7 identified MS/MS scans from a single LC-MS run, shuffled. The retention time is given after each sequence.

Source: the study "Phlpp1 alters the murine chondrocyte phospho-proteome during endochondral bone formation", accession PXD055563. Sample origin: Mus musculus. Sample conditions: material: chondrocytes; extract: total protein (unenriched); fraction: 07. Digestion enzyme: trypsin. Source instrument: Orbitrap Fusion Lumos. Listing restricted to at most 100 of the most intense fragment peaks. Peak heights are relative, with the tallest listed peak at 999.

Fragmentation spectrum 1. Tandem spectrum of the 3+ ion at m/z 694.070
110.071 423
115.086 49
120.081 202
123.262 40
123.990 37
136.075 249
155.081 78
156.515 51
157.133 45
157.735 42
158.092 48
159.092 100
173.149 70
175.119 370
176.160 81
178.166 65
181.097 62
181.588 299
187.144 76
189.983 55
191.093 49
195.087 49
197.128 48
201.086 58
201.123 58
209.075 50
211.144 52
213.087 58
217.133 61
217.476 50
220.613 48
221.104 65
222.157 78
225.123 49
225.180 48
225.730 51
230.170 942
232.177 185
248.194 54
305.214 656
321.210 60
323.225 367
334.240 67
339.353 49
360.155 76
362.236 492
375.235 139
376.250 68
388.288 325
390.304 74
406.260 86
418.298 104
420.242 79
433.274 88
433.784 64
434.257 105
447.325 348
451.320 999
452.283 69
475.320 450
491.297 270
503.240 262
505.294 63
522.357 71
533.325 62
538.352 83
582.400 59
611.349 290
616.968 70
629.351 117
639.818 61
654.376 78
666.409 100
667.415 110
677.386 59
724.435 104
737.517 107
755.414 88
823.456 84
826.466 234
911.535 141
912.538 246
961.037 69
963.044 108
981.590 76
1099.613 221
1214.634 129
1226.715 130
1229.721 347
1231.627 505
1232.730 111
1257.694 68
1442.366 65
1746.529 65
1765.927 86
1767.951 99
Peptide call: (tmtpro)-K(tmtpro)EN(deam)FEVLC(cam)K(tmtpro) [confident]
Annotation:
- 451.320: y1
- 305.214: intact tag
- 611.349: y2
- 491.297: b3++
- 1099.613: y6
- 120.081: F immonium
- 1214.634: y7
- 629.351: b5++
- 737.517: b1
- 724.435: y3
- 981.590: b3
- 1257.694: b5
- 433.784: b2++
Recorded at 79.7 min

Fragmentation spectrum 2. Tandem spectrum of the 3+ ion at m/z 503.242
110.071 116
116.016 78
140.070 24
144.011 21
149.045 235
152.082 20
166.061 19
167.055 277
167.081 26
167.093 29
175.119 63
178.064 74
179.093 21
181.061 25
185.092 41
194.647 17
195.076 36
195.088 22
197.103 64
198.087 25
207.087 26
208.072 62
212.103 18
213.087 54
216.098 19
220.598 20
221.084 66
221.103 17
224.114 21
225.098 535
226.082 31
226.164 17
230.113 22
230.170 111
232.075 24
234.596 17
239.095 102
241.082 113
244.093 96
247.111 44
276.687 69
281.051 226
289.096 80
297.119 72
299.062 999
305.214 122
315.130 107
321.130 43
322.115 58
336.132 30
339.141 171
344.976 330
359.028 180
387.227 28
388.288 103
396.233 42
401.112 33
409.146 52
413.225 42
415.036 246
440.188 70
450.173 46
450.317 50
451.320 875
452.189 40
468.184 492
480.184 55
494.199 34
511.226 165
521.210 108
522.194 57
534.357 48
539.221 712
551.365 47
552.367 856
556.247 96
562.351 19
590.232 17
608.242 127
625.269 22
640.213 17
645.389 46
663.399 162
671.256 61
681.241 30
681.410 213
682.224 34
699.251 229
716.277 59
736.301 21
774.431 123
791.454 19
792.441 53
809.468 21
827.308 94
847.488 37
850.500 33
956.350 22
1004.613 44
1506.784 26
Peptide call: SHNEAC(cam)QETK(tmtpro) [confident]
Annotation:
- 451.320: y1
- 552.367: y2
- 539.221: b5
- 225.098: b2
- 468.184: b4
- 699.251: b6
- 681.410: y3
- 339.141: b3
- 511.226: a5
- 663.399: y3-H2O
- 305.214: intact tag
- 110.071: H immonium
- 521.210: b5-H2O
- 315.130: internal NEA
- 244.093: internal NE
- 827.308: b7
- 289.096: internal C(cam)Q
- 297.119: internal NEA-H2O
- 440.188: a4
- 276.687: y2++
- 197.103: a2
- 671.256: a6
- 322.115: b3-NH3
- 522.194: b5-NH3
- 792.441: y4-NH3
- 534.357: y2-H2O
- 450.173: b4-H2O
- 321.130: b3-H2O
- 396.233: y4-H2O++
- 452.189: internal HNEA
- 682.224: b6-NH3
- 226.082: b4-NH3++
- 681.241: b6-H2O
- 207.087: b2-H2O
- 232.075: internal AC(cam)
- 956.350: b8
- 809.468: y4
- 791.454: y4-H2O
- 216.098: internal NE-CO
- 234.596: b4++
- 226.164: y1++
Recorded at 16.4 min

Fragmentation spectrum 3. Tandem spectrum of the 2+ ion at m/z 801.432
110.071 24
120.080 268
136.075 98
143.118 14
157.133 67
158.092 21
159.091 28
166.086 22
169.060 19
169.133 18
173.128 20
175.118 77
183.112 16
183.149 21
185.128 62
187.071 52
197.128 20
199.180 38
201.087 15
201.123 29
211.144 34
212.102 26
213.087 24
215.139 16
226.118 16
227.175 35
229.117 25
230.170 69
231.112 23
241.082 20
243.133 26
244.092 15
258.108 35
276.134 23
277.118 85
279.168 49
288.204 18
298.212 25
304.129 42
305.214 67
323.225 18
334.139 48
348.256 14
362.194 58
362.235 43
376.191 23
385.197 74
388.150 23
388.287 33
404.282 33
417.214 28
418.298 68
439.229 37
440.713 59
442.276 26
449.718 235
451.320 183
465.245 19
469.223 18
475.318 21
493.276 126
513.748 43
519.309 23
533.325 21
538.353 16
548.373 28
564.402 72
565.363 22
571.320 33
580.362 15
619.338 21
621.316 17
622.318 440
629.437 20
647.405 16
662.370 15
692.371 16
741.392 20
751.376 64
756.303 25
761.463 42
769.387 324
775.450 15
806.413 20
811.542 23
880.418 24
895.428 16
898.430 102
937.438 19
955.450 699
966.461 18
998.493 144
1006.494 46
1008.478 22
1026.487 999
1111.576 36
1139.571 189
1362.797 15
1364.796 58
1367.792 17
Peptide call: (tmtpro)-GMEFEGAIIALF [confident]
Annotation:
- 1026.487: b7
- 955.450: b6
- 622.318: b3
- 769.387: b4
- 120.080: F immonium
- 1139.571: b8
- 998.493: a7
- 493.276: b2
- 898.430: b5
- 277.118: internal EF
- 305.214: intact tag
- 157.133: internal AI-CO
- 751.376: b4-H2O
- 185.128: internal AI
- 187.071: internal EG
- 279.168: y2
- 334.139: internal FEG
- 362.235: b1
- 199.180: internal II-CO
- 1111.576: a8
- 258.108: internal EGA
- 227.175: internal II
- 298.212: internal AII
- 880.418: b5-H2O
- 166.086: y1
- 1008.478: b7-H2O
- 741.392: a4
- 169.060: internal EG-H2O
- 937.438: b6-H2O
Recorded at 133.7 min

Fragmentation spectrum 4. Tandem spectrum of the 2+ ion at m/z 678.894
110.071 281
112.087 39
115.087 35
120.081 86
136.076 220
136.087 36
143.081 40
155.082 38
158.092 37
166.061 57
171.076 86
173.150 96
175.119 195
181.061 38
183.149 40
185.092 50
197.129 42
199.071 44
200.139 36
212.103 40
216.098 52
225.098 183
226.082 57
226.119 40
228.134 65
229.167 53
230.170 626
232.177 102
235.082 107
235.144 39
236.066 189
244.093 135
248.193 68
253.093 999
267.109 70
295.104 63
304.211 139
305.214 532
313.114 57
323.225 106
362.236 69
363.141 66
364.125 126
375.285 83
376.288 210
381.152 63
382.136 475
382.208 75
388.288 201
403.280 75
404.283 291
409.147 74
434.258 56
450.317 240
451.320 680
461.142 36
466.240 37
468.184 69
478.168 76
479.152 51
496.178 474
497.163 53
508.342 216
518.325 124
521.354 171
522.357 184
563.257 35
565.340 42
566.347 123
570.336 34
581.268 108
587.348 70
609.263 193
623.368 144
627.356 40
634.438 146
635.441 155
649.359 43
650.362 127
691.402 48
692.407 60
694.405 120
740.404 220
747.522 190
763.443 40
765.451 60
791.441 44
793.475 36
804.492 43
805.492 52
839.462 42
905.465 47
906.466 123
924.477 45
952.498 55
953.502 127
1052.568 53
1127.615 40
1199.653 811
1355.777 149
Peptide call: DHENIIIAK(tmtpro) [confident]
Annotation:
- 253.093: b2
- 451.320: y1
- 305.214: intact tag
- 382.136: b3
- 496.178: b4
- 110.071: H immonium
- 609.263: b5
- 522.357: y2
- 225.098: a2
- 635.441: y3
- 364.125: b3-H2O
- 906.466: b8
- 581.268: a5
- 235.082: b2-H2O
- 478.168: b4-H2O
- 468.184: a4
- 363.141: internal HEN-H2O
- 381.152: internal HEN
- 479.152: b4-NH3
Recorded at 57.5 min

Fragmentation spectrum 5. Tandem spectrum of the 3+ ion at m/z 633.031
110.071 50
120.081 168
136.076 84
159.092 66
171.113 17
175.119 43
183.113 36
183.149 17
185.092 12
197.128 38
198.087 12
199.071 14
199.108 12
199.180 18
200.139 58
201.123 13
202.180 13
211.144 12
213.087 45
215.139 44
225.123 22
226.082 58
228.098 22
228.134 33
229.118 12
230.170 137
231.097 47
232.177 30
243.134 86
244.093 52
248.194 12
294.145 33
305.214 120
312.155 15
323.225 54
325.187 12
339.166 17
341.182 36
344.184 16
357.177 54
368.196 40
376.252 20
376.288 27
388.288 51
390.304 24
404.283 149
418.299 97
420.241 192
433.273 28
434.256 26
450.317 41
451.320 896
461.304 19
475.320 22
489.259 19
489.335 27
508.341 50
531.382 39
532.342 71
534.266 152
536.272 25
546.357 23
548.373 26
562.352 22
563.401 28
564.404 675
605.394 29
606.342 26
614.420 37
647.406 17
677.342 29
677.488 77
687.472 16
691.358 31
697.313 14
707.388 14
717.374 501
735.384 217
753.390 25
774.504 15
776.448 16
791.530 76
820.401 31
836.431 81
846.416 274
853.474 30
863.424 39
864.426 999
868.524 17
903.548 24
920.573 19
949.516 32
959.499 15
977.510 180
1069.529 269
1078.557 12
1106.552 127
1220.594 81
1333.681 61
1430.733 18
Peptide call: (tmtpro)-N(deam)DVTELENLIK(tmtpro) [confident]
Annotation:
- 864.426: b5
- 451.320: y1
- 564.404: y2
- 717.374: b4-H2O
- 846.416: b5-H2O
- 735.384: b4
- 420.241: b1
- 977.510: b6
- 1106.552: b7
- 305.214: intact tag
- 243.134: internal EL
- 1220.594: b8
- 836.431: a5
- 677.488: y3
- 791.530: y4
- 1333.681: b9
- 226.082: internal EN-H2O
- 200.139: internal NL-CO
- 357.177: internal LEN
- 244.093: internal EN
- 231.097: internal TE
- 213.087: internal TE-H2O
- 215.139: internal EL-CO
- 183.113: internal VT-H2O
- 228.134: internal NL
- 949.516: a6
- 606.342: a3
- 903.548: y5-NH3
- 225.123: internal EL-H2O
- 920.573: y5
- 339.166: internal LEN-H2O
- 344.184: internal TEL
- 959.499: b6-H2O
- 774.504: y4-NH3
- 707.388: a4
- 201.123: internal VT
- 1078.557: a7
Recorded at 111.0 min

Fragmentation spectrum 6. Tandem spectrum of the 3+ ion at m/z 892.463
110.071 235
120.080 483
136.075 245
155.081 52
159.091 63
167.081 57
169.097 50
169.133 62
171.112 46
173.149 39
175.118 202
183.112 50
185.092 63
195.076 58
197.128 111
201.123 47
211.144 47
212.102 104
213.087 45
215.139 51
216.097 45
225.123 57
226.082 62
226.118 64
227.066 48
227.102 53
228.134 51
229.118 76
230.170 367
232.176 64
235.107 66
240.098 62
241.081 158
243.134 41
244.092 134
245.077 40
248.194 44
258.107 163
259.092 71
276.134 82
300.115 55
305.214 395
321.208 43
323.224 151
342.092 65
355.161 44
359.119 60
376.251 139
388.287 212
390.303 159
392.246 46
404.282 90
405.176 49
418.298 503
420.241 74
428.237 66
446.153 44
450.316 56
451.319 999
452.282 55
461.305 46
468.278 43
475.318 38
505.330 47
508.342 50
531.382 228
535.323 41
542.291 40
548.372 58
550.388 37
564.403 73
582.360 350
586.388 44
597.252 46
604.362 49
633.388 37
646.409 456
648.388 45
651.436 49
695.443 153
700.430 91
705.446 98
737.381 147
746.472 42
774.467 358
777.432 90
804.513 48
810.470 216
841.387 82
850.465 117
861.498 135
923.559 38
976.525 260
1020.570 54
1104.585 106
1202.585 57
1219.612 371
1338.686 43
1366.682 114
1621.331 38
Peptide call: (tmtpro)-LLDQSDQDFQEELDLMK(tmtpro) [confident]
Annotation:
- 451.319: y1
- 418.298: b1
- 120.080: F immonium
- 646.409: b3
- 305.214: intact tag
- 1219.612: b8
- 774.467: b4
- 582.360: y2
- 976.525: b6
- 531.382: b2
- 810.470: y4
- 258.107: internal QE
- 390.303: a1
- 241.081: internal EE-H2O
- 695.443: y3
- 861.498: b5
- 244.092: internal DQ
- 1366.682: b9
- 1104.585: b7
- 276.134: internal FQ
- 229.118: internal LD
- 259.092: internal EE
- 240.098: internal QE-H2O
- 359.119: internal DQD
- 225.123: internal EL-H2O
- 1202.585: b8-NH3
- 215.139: internal EL-CO
- 405.176: internal FQE
- 201.123: internal LD-CO
- 216.097: internal QS
- 446.153: internal DQSD
- 1338.686: a9
- 746.472: a4
- 243.134: internal EL
- 923.559: y5
Recorded at 115.4 min

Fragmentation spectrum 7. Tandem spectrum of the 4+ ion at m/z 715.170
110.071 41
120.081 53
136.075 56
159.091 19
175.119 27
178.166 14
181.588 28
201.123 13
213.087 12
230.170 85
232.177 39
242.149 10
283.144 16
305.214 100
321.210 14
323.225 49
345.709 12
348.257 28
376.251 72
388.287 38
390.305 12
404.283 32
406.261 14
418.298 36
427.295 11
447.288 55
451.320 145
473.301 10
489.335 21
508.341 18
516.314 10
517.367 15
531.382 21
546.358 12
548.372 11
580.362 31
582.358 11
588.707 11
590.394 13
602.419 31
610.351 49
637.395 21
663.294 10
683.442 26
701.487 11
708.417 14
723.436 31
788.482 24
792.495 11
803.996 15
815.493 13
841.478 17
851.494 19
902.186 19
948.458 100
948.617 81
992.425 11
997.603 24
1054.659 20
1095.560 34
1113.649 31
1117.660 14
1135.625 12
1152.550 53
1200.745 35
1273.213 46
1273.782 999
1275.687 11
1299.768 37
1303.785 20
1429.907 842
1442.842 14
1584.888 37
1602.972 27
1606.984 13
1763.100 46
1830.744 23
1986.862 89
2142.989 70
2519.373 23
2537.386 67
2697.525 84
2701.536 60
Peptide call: (tmtpro)-AAYLQEN(deam)GK(tmtpro)PLDEVLRK(tmtpro) [confident]
Annotation:
- 1273.782: y8
- 451.320: y1
- 305.214: intact tag
- 948.617: y5
- 376.251: b1
- 136.075: Y immonium
- 447.288: b2
- 610.351: b3
- 1763.100: y10
- 1584.888: b9
- 1095.560: b7
- 723.436: b4
- 348.257: a1
- 637.395: y8++
- 851.494: b5
- 841.478: b10++
- 590.394: y2-NH3
- 582.358: a3
Recorded at 88.1 min